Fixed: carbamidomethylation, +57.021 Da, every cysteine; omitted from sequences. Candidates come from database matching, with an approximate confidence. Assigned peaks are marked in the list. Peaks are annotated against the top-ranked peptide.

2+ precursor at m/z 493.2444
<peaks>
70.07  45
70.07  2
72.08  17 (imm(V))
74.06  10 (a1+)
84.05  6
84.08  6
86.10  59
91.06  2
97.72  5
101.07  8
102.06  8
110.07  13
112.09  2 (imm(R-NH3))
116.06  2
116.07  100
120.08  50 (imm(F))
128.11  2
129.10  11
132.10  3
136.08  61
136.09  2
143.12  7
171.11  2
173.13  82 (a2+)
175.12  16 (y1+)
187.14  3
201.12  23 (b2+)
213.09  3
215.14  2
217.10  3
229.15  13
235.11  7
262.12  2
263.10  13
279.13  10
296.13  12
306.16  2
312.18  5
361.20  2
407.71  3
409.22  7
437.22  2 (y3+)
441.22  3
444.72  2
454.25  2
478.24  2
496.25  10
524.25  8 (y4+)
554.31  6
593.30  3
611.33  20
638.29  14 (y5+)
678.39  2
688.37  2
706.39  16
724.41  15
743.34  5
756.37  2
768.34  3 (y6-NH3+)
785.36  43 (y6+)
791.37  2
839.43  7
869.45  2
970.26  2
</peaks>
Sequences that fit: {"TVFNSFDR": "confident, 99%"}
PTMs: none | Precursor error: +7.9 ppm | Explained intensity: 33% | Bond coverage: 5 of 7 | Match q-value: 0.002 | Measured neutral mass: 984.474 Da | Termini: one end was not made by the enzyme

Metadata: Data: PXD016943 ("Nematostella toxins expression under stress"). The sample was prepared from Nematostella vectensis. Sample conditions: material: whole polyps (3 females pooled); strain: North Carolina population; treatment: control (20 °C, normal conditions). Proteolysis: trypsin. Precursors were fragmented using HCD; instrument: Q Exactive.